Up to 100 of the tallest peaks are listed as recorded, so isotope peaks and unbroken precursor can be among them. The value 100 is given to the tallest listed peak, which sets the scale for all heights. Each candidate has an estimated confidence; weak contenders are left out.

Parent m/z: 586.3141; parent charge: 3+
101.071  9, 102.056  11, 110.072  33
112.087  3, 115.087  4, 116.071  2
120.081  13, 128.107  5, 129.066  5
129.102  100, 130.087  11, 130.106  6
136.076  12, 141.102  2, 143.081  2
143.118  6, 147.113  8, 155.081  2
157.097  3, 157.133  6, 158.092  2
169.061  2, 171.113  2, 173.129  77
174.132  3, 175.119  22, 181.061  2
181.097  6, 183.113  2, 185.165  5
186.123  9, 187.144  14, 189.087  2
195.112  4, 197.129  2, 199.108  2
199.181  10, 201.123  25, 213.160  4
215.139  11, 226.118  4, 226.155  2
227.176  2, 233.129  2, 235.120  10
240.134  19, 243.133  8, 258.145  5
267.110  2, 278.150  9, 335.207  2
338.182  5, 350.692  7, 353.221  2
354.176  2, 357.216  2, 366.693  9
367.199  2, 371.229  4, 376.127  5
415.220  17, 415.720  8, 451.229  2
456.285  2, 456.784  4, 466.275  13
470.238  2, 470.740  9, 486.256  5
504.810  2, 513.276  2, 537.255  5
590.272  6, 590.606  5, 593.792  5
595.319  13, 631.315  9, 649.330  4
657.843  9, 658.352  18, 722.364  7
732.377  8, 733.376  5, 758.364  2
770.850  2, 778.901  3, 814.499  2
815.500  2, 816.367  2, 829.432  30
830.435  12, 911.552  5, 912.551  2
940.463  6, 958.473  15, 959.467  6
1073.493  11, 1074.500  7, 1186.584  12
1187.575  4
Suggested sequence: SIIEKLDEPHEKYR
Confidence: confident
Modified residues: none
Monoisotopic mass: 1755.9155 Da
Source protein: Ras GTPase-activating protein 2 (RASA2, Q15283)
Residues: 816-829
Species: Homo sapiens
Observed mass: 1755.920 Da
Order taken from the database: S1-I2
Ion assignments: 173.129 [a2], 110.072 [immonium H], 829.432 [y6], 201.123 [b2], 175.119 [y1], 240.134 [internal-EK-H2O], 415.220 [y6++], 958.473 [y7], 466.275 [y3], 595.319 [y4], 136.076 [immonium Y], 830.435 [y6 13C], 1186.584 [y9], 1073.493 [y8], 102.056 [immonium E], 215.139 [internal-IE-CO], 199.181 [internal-II-CO], 235.120 [internal-PH], 657.843 [y10++], 366.693 [y5++], 470.740 [y7-H2O++], 243.133 [internal-IE], 415.720 [y6++ 13C], 732.377 [y5], 722.364 [y11++], 1074.500 [y8 13C], 940.463 [y7-H2O], 593.792 [y9++], 486.256 [internal-EKLD], 338.182 [y2], 258.145 [internal-EK], 537.255 [y8++], 733.376 [y5 13C], 649.330 [y10-NH3++], 371.229 [internal-IEK], 174.132 [a2 13C], 112.087 [immonium R-NH3], 778.901 [y12++], 267.110 [internal-HE], 353.221 [internal-IEK-H2O], 357.216 [internal-KLD], 158.092 [y1-NH3], 513.276 [b9++], 183.113 [b2-H2O], 227.176 [internal-II]

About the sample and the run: organism=Homo sapiens. The sample: material: peripheral blood mononuclear cells; treatment: untreated control; extract: cytoplasmic proteins; method: LC-MS/MS, Q Exactive. Cleaved with trypsin. How were the ions fragmented? By HCD.